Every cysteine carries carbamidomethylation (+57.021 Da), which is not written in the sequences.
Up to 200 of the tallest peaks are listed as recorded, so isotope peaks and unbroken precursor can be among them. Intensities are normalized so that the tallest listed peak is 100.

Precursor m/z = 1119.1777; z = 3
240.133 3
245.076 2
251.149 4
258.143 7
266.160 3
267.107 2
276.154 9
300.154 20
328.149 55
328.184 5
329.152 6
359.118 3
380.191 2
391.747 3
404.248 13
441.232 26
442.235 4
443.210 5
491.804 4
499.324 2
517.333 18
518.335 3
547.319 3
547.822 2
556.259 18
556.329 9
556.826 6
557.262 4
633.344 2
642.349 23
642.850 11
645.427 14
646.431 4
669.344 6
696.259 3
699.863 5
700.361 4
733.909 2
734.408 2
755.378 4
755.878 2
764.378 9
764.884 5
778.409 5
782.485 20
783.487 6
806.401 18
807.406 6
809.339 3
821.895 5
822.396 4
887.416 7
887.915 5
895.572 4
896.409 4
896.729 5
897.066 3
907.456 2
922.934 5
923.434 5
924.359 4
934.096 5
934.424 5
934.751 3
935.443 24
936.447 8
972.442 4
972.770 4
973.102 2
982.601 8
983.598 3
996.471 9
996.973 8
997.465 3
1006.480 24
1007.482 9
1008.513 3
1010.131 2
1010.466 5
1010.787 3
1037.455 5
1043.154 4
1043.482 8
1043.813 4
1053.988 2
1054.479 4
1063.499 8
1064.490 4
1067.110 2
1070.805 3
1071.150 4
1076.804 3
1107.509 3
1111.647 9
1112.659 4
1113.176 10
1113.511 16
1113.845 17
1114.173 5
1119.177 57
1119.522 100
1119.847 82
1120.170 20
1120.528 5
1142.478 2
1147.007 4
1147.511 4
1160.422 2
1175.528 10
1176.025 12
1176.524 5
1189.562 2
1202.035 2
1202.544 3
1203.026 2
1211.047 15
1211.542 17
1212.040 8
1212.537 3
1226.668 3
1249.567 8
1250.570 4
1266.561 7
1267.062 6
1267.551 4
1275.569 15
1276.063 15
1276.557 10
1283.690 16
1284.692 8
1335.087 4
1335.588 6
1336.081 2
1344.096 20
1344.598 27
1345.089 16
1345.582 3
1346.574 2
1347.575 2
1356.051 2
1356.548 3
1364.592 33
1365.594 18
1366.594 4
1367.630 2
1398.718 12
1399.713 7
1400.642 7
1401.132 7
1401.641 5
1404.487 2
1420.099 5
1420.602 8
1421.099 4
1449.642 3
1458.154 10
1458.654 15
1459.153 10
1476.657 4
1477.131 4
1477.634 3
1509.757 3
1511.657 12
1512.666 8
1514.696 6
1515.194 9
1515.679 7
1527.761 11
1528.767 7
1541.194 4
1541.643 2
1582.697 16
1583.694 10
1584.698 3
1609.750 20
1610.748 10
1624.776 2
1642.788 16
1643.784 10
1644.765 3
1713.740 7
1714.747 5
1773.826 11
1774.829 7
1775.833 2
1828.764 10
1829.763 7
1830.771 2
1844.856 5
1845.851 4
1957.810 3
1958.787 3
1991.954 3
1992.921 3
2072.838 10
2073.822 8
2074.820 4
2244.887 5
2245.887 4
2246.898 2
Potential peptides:
1. [Acetyl]-ADVLDLHEAGGEDFAMDEDGDESIHKLKEK, high, 99%
Theoretical neutral mass: 3354.5198 Da
Explained intensity: 91%
Source protein: RNA-binding protein 8A (Rbm8a, Q9CWZ3)
Position in protein: 2-31
Species: Mus musculus
Precursor neutral mass: 3354.511 Da
Fragment assignments:
m/z 1119.52: prec+++ iso1
m/z 1119.85: prec+++ iso2
m/z 1119.18: prec+++
m/z 328.15: b3
m/z 1364.59: b13
m/z 1344.60: y24++ iso1
m/z 441.23: b4
m/z 935.44: b8
m/z 1006.48: b9
m/z 642.35: y11++
m/z 1344.10: y24++
m/z 1120.17: prec+++ iso3
m/z 782.49: y6
m/z 300.15: a3
m/z 556.26: b5
m/z 1365.59: b13 iso1
m/z 806.40: b7
m/z 517.33: y4
m/z 1211.54: y22++ iso1
m/z 1113.85: prec-H2O+++ iso2
m/z 1283.69: y11
m/z 1582.70: b15
m/z 1113.51: prec-H2O+++ iso1
m/z 1642.79: y14
m/z 1345.09: y24++ iso2
m/z 1276.06: y23++ iso1
m/z 1458.65: y26++ iso1
m/z 1275.57: y23++
m/z 1211.05: y22++
m/z 645.43: y5
m/z 404.25: y3
m/z 1176.03: y21++ iso1
m/z 1398.72: y12
m/z 1511.66: b14
m/z 642.85: y11++ iso1
m/z 1773.83: y15
m/z 1527.76: y13
m/z 1113.18: prec-H2O+++
m/z 1643.78: y14 iso1
m/z 1583.69: b15 iso1
m/z 1175.53: y21++
m/z 1459.15: y26++ iso2
m/z 1458.15: y26++
m/z 2072.84: b19
m/z 1276.56: y23++ iso2
m/z 1828.76: b17
m/z 276.15: y2
m/z 764.38: y13++
m/z 1111.65: y9
m/z 1007.48: b9 iso1
m/z 996.47: y17++
m/z 556.33: y9++
m/z 1515.19: y27++ iso1
m/z 1284.69: y11 iso1
m/z 2073.82: b19 iso1
m/z 1249.57: b12
m/z 1212.04: y22++ iso2
m/z 936.45: b8 iso1
m/z 996.97: y17++ iso1
m/z 1043.48: y28+++ iso1
m/z 1063.50: b10
m/z 982.60: y8
m/z 1420.60: b26++ iso1
m/z 1512.67: b14 iso1
m/z 258.14: y2-H2O
m/z 1400.64: y25++
m/z 1829.76: b17 iso1
m/z 887.42: y15++
m/z 1515.68: y27++ iso2
m/z 1399.71: y12 iso1
m/z 1774.83: y15 iso1
m/z 1401.13: y25++ iso1
m/z 1713.74: b16
m/z 1266.56: y23-H2O++
m/z 1528.77: y13 iso1
m/z 669.34: b6
m/z 783.49: y6 iso1
m/z 1514.70: y27++
m/z 1267.06: y23-H2O++ iso1
m/z 556.83: y9++ iso1
m/z 807.41: b7 iso1
m/z 1335.59: y24-H2O++ iso1
m/z 329.15: b3 iso1
m/z 764.88: y13++ iso1
m/z 821.90: y14++
m/z 699.86: y12++
m/z 443.21: int DVLD
m/z 1176.52: y21++ iso2
m/z 1420.10: b26++
m/z 1401.64: y25++ iso2
m/z 328.18: int DVL
m/z 1844.86: y16
m/z 1714.75: b16 iso1
m/z 923.43: y16++ iso1
m/z 1010.47: y27+++ iso1
m/z 887.92: y15++ iso1
m/z 2244.89: b21
m/z 778.41: a7
m/z 1114.17: prec-H2O+++ iso3
m/z 922.93: y16++
m/z 895.57: y7
m/z 491.80: y8++
m/z 822.40: y14++ iso1
m/z 2245.89: b21 iso1
m/z 1043.15: y28+++
m/z 1421.10: b26++ iso2
m/z 1845.85: y16 iso1
m/z 1250.57: b12 iso1
m/z 1064.49: b10 iso1
m/z 1335.09: y24-H2O++
m/z 1267.55: y23-H2O++ iso2
m/z 1112.66: y9 iso1
m/z 251.15: int LH
m/z 2074.82: b19 iso2
m/z 1043.81: y28+++ iso2
m/z 1366.59: b13 iso2
m/z 557.26: b5 iso1
m/z 1147.01: y20++
m/z 1476.66: b27++
m/z 755.38: y13-H2O++
m/z 700.36: y12++ iso1
m/z 646.43: y5 iso1
m/z 442.24: b4 iso1
m/z 1147.51: y20++ iso1
m/z 1054.48: y18++ iso1
m/z 547.32: y9-H2O++
m/z 1202.54: y22-H2O++ iso1
m/z 1509.76: y13-H2O
m/z 518.34: y4 iso1
m/z 1010.79: y27+++ iso2
m/z 391.75: y6++
m/z 359.12: int GGED
m/z 1212.54: y22++ iso3
m/z 1957.81: b18
m/z 1449.64: y26-NH3++
m/z 1345.58: y24++ iso3
m/z 1584.70: b15 iso2
m/z 1644.77: y14 iso2
m/z 1226.67: y10
m/z 1356.55: b25++ iso1
m/z 983.60: y8 iso1
m/z 266.16: int HK
m/z 997.47: y17++ iso2
m/z 1958.79: b18 iso1
m/z 547.82: y9-H2O++ iso1
m/z 1830.77: b17 iso2
m/z 2246.90: b21 iso2
m/z 755.88: y13-H2O++ iso1
m/z 1336.08: y24-H2O++ iso2
m/z 907.46: a8
m/z 1202.04: y22-H2O++
m/z 267.11: int HE
m/z 1053.99: y18++
m/z 499.32: y4-H2O
m/z 1775.83: y15 iso2
m/z 1624.78: y14-H2O
m/z 633.34: y11-H2O++
m/z 380.19: int LHE
m/z 1356.05: b25++
m/z 1010.13: y27+++
m/z 245.08: int ED
m/z 1203.03: y22-H2O++ iso2

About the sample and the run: The sample originates from Mus musculus. Sample details: strain: E14TG2a embryonic stem cells; material: nuclear extract; genotype: 3xHA-E2F6 expressing; treatment: anti-HA immunoprecipitation. MS instrument: Q Exactive Plus.